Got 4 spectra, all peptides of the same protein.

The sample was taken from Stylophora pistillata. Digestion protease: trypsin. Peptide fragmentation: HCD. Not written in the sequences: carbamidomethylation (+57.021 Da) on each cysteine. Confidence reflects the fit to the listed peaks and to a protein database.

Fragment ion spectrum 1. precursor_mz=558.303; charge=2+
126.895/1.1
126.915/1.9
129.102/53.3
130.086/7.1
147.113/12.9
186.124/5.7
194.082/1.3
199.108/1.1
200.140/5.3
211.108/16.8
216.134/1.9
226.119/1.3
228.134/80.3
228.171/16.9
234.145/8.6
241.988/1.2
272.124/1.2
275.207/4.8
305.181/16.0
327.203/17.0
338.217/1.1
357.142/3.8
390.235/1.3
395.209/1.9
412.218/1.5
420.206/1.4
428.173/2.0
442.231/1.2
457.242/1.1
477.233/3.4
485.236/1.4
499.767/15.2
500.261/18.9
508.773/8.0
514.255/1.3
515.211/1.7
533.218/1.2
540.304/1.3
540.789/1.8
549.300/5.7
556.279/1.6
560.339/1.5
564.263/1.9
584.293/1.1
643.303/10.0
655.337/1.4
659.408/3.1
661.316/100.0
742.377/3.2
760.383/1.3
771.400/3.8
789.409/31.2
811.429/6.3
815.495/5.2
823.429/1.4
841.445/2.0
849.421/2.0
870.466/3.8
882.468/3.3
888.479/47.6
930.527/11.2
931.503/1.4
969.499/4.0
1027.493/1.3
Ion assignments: y1 at 147.11, y2 at 234.15, y3 at 305.18, y4 at 420.21, y5 at 477.23, y6 at 564.26, y7 at 661.32, y8 at 789.41, y8++ at 395.21, y9 at 888.48, y10++ at 508.77, b2 at 228.13, b3 at 327.20, b8 at 811.43, b9 at 882.47, b10 at 969.50, y1-H2O at 129.10, y1-NH3 at 130.09, y2-H2O at 216.13, y7-H2O at 643.30, y8-H2O at 771.40, y9-H2O at 870.47, y10-H2O++ at 499.77, y10-NH3++ at 500.26, b2-NH3 at 211.11, a2 at 200.14, prec-H2O++ at 549.30, internal VK at 228.17, internal PSGD at 357.14, internal PSGDAS at 515.21
Possible identities:
  VQVKPSGDASK [0.90]

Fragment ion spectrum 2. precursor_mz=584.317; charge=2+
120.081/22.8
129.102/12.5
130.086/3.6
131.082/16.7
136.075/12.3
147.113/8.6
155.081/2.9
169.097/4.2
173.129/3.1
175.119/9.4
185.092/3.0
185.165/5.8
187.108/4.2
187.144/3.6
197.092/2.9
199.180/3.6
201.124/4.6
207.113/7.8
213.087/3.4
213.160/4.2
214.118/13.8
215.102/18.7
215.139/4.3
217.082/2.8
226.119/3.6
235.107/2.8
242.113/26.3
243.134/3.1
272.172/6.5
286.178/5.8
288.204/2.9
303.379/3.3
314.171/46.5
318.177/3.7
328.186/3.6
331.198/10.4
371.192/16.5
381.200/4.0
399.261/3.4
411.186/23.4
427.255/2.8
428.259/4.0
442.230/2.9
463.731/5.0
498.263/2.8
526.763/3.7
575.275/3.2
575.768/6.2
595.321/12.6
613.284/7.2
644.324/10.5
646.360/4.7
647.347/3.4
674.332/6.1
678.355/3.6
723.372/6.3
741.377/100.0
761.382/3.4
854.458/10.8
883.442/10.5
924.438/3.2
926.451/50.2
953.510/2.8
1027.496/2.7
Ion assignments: y1 at 147.11, y3 at 331.20, y6 at 644.32, y7 at 741.38, y7++ at 371.19, y8 at 854.46, b2 at 215.10, b3 at 314.17, b4 at 427.26, y1-H2O at 129.10, y1-NH3 at 130.09, y7-H2O at 723.37, b2-H2O at 197.09, a2 at 187.11, a3 at 286.18, a4 at 399.26, internal PS at 185.09, internal VL-CO at 185.17, internal DP at 213.09, internal VL at 213.16, internal TD at 217.08, internal DVL at 328.19, internal PPTD at 411.19
Possible identities:
  VDVLPPTDPSK [0.99]

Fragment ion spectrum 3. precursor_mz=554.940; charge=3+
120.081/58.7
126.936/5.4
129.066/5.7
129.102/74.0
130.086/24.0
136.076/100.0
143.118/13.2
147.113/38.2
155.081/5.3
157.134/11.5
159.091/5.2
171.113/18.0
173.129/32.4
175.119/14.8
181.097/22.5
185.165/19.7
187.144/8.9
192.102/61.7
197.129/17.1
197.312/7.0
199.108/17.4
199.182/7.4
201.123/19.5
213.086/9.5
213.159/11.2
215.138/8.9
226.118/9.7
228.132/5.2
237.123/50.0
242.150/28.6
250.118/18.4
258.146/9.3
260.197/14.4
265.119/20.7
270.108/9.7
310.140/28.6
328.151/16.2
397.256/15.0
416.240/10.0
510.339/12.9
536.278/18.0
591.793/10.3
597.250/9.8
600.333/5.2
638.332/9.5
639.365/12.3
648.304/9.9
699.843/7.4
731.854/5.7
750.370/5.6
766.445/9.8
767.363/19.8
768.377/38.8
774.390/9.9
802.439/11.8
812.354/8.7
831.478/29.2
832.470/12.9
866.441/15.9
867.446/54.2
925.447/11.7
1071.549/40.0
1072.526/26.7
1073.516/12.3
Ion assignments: y1 at 147.11, y2 at 260.20, y3 at 397.26, y4 at 510.34, y6 at 802.44, y9 at 1071.55, y9++ at 536.28, y12++ at 699.84, y13++ at 750.37, b2 at 265.12, y1-H2O at 129.10, y1-NH3 at 130.09, y10-H2O++ at 591.79, a2 at 237.12, internal PGD at 270.11, internal PTE-H2O at 310.14, internal PTE at 328.15, internal PTEPGD at 597.25, Imm-Y at 136.08
Possible identities:
  YTPTEPGDYEIHIK [0.99]

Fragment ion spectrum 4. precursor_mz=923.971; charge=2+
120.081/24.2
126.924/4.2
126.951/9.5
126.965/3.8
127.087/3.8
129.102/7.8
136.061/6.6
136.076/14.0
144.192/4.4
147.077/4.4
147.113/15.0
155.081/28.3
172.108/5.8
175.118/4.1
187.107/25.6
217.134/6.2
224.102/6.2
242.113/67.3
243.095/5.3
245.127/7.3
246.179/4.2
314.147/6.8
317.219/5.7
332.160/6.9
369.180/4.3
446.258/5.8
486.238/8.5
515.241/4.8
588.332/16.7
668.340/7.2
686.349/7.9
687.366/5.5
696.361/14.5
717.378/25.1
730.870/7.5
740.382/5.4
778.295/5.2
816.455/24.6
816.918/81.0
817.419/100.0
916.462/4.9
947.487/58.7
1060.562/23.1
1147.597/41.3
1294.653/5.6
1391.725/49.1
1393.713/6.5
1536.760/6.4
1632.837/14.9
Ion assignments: y1 at 147.11, y2 at 246.18, y3 at 317.22, y4 at 446.26, y6 at 588.33, y7 at 717.38, y8 at 816.46, y9 at 947.49, y10 at 1060.56, y11 at 1147.60, y12 at 1294.65, y13 at 1391.73, y13++ at 696.36, y16 at 1632.84, y16++ at 816.92, b4 at 369.18, y1-H2O at 129.10, y13-H2O++ at 687.37, y14-H2O++ at 730.87, a2 at 187.11, internal PG-CO at 127.09, internal PG at 155.08, internal PF-CO at 217.13, internal PGS-H2O at 224.10, internal PGS at 242.11, internal PF at 245.13, internal SPF-H2O at 314.15, internal SPF at 332.16, internal PGSPF at 486.24, Imm-F at 120.08, y16++ isotope at 817.42
Possible identities:
  DVPGSPFSIMVEAAEAVK [0.99]

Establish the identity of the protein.
Filamin-A (Flna, A0A2B4S6V6).